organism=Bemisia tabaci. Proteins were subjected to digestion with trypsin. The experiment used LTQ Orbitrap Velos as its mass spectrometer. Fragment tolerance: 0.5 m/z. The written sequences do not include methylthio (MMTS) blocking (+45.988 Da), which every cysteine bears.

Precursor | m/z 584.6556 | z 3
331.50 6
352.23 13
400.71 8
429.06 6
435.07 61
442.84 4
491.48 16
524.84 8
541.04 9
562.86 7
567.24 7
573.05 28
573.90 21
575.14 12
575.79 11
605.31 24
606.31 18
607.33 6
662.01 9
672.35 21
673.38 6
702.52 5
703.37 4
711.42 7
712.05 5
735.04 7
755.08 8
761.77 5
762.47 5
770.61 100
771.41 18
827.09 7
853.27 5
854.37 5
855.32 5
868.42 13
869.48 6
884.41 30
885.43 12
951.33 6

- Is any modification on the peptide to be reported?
  None.

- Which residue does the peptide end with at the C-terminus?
  K, that is, lysine.

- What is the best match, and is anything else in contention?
  VLADKEDLPVNQVSPK
Certainty: 0.99
Other possibilities: none in contention

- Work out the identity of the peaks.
  435.07 y8(2+), 442.84 b8(2+), 491.48 y9(2+) or b9(2+), 541.04 b10(2+), 662.01 b12(2+), 672.35 y6, 673.38 y6 iso1, 711.42 b13(2+), 735.04 y13(2+), 755.08 b14(2+), 770.61 y14(2+), 771.41 y7 or b7, 827.09 y15(2+), 868.42 y8, 869.48 y8 iso1, 884.41 b8, 885.43 b8 iso1